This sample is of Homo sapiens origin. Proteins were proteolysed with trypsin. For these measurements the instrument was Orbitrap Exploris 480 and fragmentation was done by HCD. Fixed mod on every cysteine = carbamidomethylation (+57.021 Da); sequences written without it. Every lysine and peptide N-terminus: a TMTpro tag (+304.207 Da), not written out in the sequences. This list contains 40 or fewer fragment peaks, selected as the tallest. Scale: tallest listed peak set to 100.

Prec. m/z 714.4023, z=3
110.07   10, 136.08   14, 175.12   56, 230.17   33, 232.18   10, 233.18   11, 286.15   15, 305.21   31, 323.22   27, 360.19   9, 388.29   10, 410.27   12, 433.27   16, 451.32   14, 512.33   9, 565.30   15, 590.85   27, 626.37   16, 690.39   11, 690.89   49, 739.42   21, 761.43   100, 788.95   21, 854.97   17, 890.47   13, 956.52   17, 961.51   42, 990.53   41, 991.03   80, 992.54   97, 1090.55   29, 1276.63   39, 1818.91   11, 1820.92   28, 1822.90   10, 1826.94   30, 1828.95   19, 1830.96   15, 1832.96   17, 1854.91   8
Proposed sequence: QKWEAEPVYVQR
Confidence: almost certain
Backbone bonds with an ion: 9 of 11
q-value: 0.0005
Taxon: Homo sapiens
Residues the ladder does not order: Y9-Q11
Fragment assignments: y1 at 175.12, y4 at 565.30, y6 at 761.43, y7 at 890.47, y8 at 961.51, y9 at 1090.55, y10 at 1276.63, y11^2 at 854.97, b1 at 433.27, b4^2 at 590.85, b5^2 at 626.37, b6^2 at 690.89, b7^2 at 739.42, b8^2 at 788.95, y2-NH3 at 286.15, PVY internal at 360.19, Y immonium at 136.08, whole tag at 305.21